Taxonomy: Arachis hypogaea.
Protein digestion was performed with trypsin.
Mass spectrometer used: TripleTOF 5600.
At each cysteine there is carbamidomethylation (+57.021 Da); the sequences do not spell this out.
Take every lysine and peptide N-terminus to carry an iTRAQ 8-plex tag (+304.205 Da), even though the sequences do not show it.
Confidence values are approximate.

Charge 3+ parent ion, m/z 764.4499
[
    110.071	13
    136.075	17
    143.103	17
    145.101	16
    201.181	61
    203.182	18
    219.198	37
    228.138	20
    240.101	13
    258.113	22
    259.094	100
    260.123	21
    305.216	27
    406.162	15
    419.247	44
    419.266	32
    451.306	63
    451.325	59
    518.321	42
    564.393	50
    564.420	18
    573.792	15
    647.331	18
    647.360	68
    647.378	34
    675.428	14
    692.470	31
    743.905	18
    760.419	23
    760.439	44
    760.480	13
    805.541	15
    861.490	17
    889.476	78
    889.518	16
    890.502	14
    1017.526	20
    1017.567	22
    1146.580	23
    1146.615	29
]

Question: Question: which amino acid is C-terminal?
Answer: Lysine, symbol K.

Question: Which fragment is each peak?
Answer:
ion	m/z
y1	451.325
y2	564.393
y3	692.470
y4	805.541
b1	419.247
b2	518.321
b3	647.360
b4	760.439
b5	889.476
b6	1017.567
b7	1146.580
y3-NH3	675.428
y5-NH3++	451.306
a5	861.490

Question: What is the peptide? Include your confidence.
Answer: NVELEQELNLLQLK
Reliability: high

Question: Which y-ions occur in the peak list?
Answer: y1, y2, y3 and y4.

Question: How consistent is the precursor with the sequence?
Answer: By calculation the m/z is 764.4525, which means an error of -3.4 ppm.

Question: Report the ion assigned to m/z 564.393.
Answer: m/z 564.393: y2, the last 2 residues (LK), charge 1+.